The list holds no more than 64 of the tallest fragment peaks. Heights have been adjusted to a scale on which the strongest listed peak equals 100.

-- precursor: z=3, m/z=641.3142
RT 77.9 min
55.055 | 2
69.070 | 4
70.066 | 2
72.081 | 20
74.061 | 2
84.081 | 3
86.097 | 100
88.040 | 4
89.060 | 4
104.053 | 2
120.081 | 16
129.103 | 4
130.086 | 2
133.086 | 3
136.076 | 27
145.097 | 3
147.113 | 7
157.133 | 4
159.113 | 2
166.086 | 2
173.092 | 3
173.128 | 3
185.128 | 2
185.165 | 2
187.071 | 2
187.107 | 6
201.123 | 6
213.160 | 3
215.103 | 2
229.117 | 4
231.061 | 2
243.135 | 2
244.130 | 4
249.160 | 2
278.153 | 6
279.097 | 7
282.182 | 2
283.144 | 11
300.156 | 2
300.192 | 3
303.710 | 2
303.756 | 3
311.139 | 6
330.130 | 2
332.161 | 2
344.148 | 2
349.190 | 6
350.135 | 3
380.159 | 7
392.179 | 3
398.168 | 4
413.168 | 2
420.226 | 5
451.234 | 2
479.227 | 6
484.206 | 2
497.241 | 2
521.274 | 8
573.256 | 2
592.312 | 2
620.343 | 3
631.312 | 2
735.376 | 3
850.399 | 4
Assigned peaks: 72.081 = imm V; 74.061 = y(1)++; 84.081 = imm K-NH3; 86.097 = imm L/I; 88.040 = imm D; 104.053 = imm M; 120.081 = imm F; 129.103 = y(1)-H2O; 130.086 = y(1)-NH3; 136.076 = imm Y; 145.097 = internal TA-CO; 147.113 = y(1); 157.133 = internal AI-CO; 159.113 = internal SV-CO; 173.092 = internal TA; 173.128 = internal VT-CO; 185.128 = internal AI; 185.165 = internal VI-CO; 187.071 = internal DA; 187.107 = internal SV; 201.123 = internal VT; 213.160 = internal VI; 215.103 = internal DV; 229.117 = internal ID; 231.061 = internal DD; 244.130 = internal TAA; 278.153 = y(2); 279.097 = internal YD; 282.182 = internal SVI-H2O; 283.144 = a(2); 300.156 = internal DAI; 300.192 = internal SVI; 311.139 = b(2); 330.130 = internal DDV; 332.161 = y(3)-NH3; 349.190 = y(3); 350.135 = internal YDA; 380.159 = b(3)-H2O; 392.179 = internal IYD; 398.168 = b(3); 420.226 = y(4); 479.227 = b(4)-H2O; 497.241 = b(4); 521.274 = y(5); 592.312 = b(5)-H2O; 620.343 = y(6); 735.376 = y(7); 850.399 = y(8)
Suggested sequence: FYSVIYDAIDDVTAAMK
Confidence: 99%
Modified residues: none | Elemental formula: C88H132N18O28S | Error: +1.5 ppm | Bonds covered: 11 of 16 | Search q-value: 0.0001 | Organism: Fructobacillus tropaeoli | Neutral mass: 1920.921 Da

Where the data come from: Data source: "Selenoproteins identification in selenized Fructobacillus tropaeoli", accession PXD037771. The sample analysed here came from Fructobacillus tropaeoli. Sample details: strain: CRL 2034; material: cell-free extract; medium: MRSf; time: 24 h growth; extract: size-exclusion chromatography selenium peak fraction, trypsin digest. The proteins were cleaved with trypsin. Setup: Q Exactive HF, HCD.